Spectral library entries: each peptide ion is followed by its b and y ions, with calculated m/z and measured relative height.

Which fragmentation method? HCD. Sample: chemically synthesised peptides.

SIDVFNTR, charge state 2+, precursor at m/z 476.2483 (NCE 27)
{201.123, 0.190} "b2"
{276.167, 0.010} "y2"
{316.150, 0.170} "b3"
{390.210, 0.040} "y3"
{415.219, 0.020} "b4"
{537.278, 0.260} "y4"
{636.346, 0.160} "y5"
{751.373, 1.000} "y6"

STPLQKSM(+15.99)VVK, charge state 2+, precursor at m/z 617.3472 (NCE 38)
{147.113, 0.756} "y1"
{189.087, 0.427} "b2"
{246.181, 0.463} "y2"
{286.140, 0.024} "b3"
{345.250, 0.098} "y3"
{399.224, 0.012} "b4"
{474.781, 0.219} "y8^2+"
{492.285, 0.085} "y4"
{523.307, 1.000} "y9^2+"
{544.294, 0.024} "b10^2+"
{573.831, 0.061} "y10^2+"
{579.317, 0.524} "y5"
{707.412, 0.585} "y6"
{835.471, 0.695} "y7"
{889.445, 0.061} "b8"
{948.555, 0.354} "y8"
{1045.607, 0.354} "y9"

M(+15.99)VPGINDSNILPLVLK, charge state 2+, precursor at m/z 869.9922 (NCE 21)
{247.111, 0.070} "b2"
{260.197, 0.020} "y2"
{514.269, 0.030} "b5"
{569.402, 0.050} "y5"
{682.486, 0.010} "y6"
{746.940, 1.000} "y14^2+"
{1170.582, 0.020} "b11"
{1225.715, 0.030} "y11"
{1492.873, 0.060} "y14"

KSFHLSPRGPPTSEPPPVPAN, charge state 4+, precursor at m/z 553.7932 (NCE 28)
{133.061, 0.300} "y1"
{204.098, 0.070} "y2"
{301.151, 0.760} "y3"
{477.269, 0.010} "b8^2+"
{497.272, 0.010} "y5"
{500.262, 0.020} "b4"
{507.932, 0.190} "b14^3+"
{540.283, 0.440} "b15^3+"
{554.307, 0.550} "b10^2+"
{572.634, 0.280} "b16^3+"
{594.325, 0.040} "y6"
{604.985, 0.120} "b17^3+"
{638.007, 0.040} "b18^3+"
{653.357, 0.080} "b12^2+"
{691.377, 0.040} "y7"
{695.357, 0.020} "y20^3+"
{696.873, 0.100} "b13^2+"
{708.367, 0.020} "y14^2+"
{761.394, 1.000} "b14^2+"
{809.920, 0.230} "b15^2+"
{858.447, 0.020} "b16^2+"
{956.507, 0.110} "b18^2+"

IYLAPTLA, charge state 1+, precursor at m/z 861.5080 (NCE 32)
{203.139, 0.150} "y2"
{277.155, 0.820} "b2"
{304.187, 0.080} "y3"
{390.239, 0.500} "b3"
{401.239, 1.000} "y4"
{461.276, 0.120} "b4"
{472.277, 0.130} "y5"
{659.376, 0.030} "b6"

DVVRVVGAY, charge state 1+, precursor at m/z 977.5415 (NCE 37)
{182.081, 0.140} "y1"
{215.103, 1.000} "b2"
{253.118, 0.050} "y2"
{310.140, 0.050} "y3"
{314.171, 0.520} "b3"
{470.272, 0.660} "b4"
{569.341, 0.100} "b5"
{664.378, 0.060} "y6"
{668.409, 0.050} "b6"
{725.430, 0.090} "b7"
{763.446, 0.070} "y7"
{796.468, 0.100} "b8"
{862.515, 0.770} "y8"

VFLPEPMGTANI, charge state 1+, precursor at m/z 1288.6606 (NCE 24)
{360.228, 0.020} "b3"
{586.324, 0.030} "b5"
{683.376, 0.030} "b6"
{703.344, 0.720} "y7"
{814.417, 0.100} "b7"
{871.438, 0.050} "b8"
{929.440, 1.000} "y9"
{972.486, 0.150} "b9"
{1042.524, 0.310} "y10"
{1043.523, 0.150} "b10"
{1157.566, 0.130} "b11"

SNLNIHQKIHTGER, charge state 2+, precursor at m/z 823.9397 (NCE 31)
{175.119, 0.190} "y1"
{202.082, 0.380} "b2"
{304.162, 0.020} "y2"
{315.166, 0.180} "b3"
{361.183, 0.150} "y3"
{429.209, 0.380} "b4"
{462.231, 0.270} "y4"
{542.293, 0.200} "b5"
{553.297, 0.430} "y9^2+"
{599.290, 0.630} "y5"
{609.839, 0.170} "y10^2+"
{643.852, 0.020} "b11^2+"
{666.860, 0.320} "y11^2+"
{679.352, 0.260} "b6"
{712.374, 0.410} "y6"
{723.402, 0.290} "y12^2+"
{736.884, 0.020} "b13^2+"
{780.424, 0.090} "y13^2+"
{807.411, 0.300} "b7"
{840.469, 0.540} "y7"
{935.506, 0.150} "b8"
{968.527, 0.640} "y8"
{1048.590, 0.150} "b9"
{1105.586, 1.000} "y9"
{1185.649, 0.100} "b10"
{1218.670, 0.160} "y10"
{1286.696, 0.040} "b11"
{1332.713, 0.160} "y11"
{1445.797, 0.040} "y12"
{1472.760, 0.070} "b13"

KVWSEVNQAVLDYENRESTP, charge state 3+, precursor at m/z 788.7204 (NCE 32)
{116.071, 1.000} "y1"
{217.118, 0.170} "y2"
{228.171, 0.040} "b2"
{365.200, 0.030} "b6^2+"
{414.250, 0.100} "b3"
{422.222, 0.130} "b7^2+"
{486.251, 0.250} "b8^2+"
{501.282, 0.030} "b4"
{521.769, 0.170} "b9^2+"
{571.304, 0.030} "b10^2+"
{589.294, 0.030} "y5"
{630.325, 0.140} "b5"
{703.337, 0.090} "y6"
{729.393, 0.190} "b6"
{832.380, 0.090} "y7"
{843.436, 0.120} "b7"
{971.495, 0.110} "b8"
{995.443, 0.160} "y8"
{1042.532, 0.190} "b9"
{1110.470, 0.160} "y9"
{1125.045, 0.040} "b19^2+"
{1141.600, 0.090} "b10"
{1223.554, 0.140} "y10"
{1322.622, 0.030} "y11"
{1369.711, 0.030} "b12"

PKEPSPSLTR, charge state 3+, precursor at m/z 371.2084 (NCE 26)
{175.119, 0.110} "y1"
{195.129, 0.010} "y3^2+"
{226.155, 0.130} "b2"
{226.629, 0.050} "b4^2+"
{270.145, 0.150} "b5^2+"
{276.167, 0.220} "y2"
{287.171, 0.830} "y5^2+"
{318.671, 0.100} "b6^2+"
{355.198, 0.250} "b3"
{362.187, 0.050} "b7^2+"
{389.251, 0.400} "y3"
{452.250, 0.040} "b4"
{476.283, 1.000} "y4"
{507.783, 0.050} "y9^2+"
{539.282, 0.250} "b5"
{573.336, 0.940} "y5"
{660.367, 0.030} "y6"
{757.420, 0.050} "y7"

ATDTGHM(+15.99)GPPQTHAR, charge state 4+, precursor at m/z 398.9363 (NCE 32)
{173.092, 0.270} "b2"
{175.119, 0.240} "y1"
{192.111, 0.140} "y3^2+"
{242.635, 0.100} "y4^2+"
{246.156, 0.270} "y2"
{288.119, 0.010} "b3"
{355.191, 0.150} "y6^2+"
{383.215, 0.410} "y3"
{394.156, 0.010} "b8^2+"
{402.193, 0.050} "y11^3+"
{403.717, 0.330} "y7^2+"
{432.228, 0.140} "y8^2+"
{435.875, 0.060} "y12^3+"
{484.263, 1.000} "y4"
{505.745, 0.100} "y9^2+"
{507.900, 0.020} "y14^3+"
{574.275, 0.060} "y10^2+"
{602.786, 0.070} "y11^2+"
{612.321, 0.420} "y5"
{653.309, 0.070} "y12^2+"
{709.374, 0.950} "y6"
{710.823, 0.030} "y13^2+"
{806.427, 0.130} "y7"
{863.448, 0.230} "y8"

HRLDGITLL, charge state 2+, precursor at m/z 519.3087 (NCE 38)
{132.102, 0.400} "y1"
{245.186, 0.292} "y2"
{261.643, 0.138} "b4^2+"
{290.154, 0.308} "b5^2+"
{294.167, 0.154} "b2"
{346.696, 0.185} "b6^2+"
{397.219, 0.261} "b7^2+"
{407.251, 0.031} "b3"
{453.761, 0.031} "b8^2+"
{522.278, 0.615} "b4"
{579.300, 1.000} "b5"
{692.384, 0.861} "b6"
{793.432, 0.508} "b7"
{900.551, 0.031} "y8"
{906.516, 0.123} "b8"

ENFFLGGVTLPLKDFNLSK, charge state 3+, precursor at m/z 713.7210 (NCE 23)
{244.093, 0.080} "b2"
{391.161, 0.060} "b3"
{531.303, 0.040} "y9^2+"
{538.230, 0.020} "b4"
{587.845, 0.020} "y10^2+"
{638.369, 0.060} "y11^2+"
{651.314, 0.030} "b5"
{687.903, 0.020} "y12^2+"
{716.414, 0.120} "y13^2+"
{744.925, 1.000} "y14^2+"
{801.467, 0.490} "y15^2+"
{875.001, 0.310} "y16^2+"
{948.535, 0.200} "y17^2+"
{1061.599, 0.020} "y9"